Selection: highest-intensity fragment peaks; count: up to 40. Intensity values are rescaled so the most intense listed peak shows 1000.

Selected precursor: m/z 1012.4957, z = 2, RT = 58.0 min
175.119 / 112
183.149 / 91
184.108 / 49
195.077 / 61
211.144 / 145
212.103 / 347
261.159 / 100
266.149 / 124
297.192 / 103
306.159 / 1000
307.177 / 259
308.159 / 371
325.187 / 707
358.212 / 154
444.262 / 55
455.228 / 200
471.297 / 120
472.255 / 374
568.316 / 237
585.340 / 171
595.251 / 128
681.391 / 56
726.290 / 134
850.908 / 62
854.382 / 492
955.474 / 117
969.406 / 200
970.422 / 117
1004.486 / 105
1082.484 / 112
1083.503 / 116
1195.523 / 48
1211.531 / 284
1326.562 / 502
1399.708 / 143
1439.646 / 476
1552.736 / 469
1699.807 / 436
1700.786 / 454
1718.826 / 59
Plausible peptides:
1) NPLFLLDEIDKMSSDMR | firm, 99%
Mods: none
Molecular formula: C87H142N22O29S2
Monoisotopic mass: 2022.9754 Da
Precursor error: +0.7 ppm
Matched intensity: 88%
Observed mass: 2022.977 Da
Order not fixed by the main ion series: S13-D15
Explained peaks: y1 175.119, internal-PL-CO 183.149, a2 184.108, b2-NH3 195.077, internal-PL 211.144, b2 212.103, internal-LF 261.159, a3 297.192, y2 306.159, b3-H2O 307.177, b3-NH3 308.159, b3 325.187, internal-PLF 358.212, a4 444.262, b4-NH3 455.228, internal-PLFL 471.297, b4 472.255, b5-NH3 568.316, b5 585.340, y5 595.251, b6-NH3 681.391, y6 726.290, b15-H2O²⁺ 850.908, y7 854.382, y16²⁺ 955.474, y8 969.406, y9 1082.484, y10 1211.531, y11 1326.562, y12 1439.646, y13 1552.736, y14 1699.807, b15 1718.826

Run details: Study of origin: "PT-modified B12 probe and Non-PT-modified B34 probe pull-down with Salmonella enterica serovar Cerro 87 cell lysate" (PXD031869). Species of origin: Salmonella enterica subsp. enterica serovar Cerro. Experimental condition: strain: Cerro 87; material: cell lysate pull-down; medium: LB; treatment: PT-modified DNA probe B12 pull-down. Proteins were digested with trypsin. Source instrument: Q Exactive.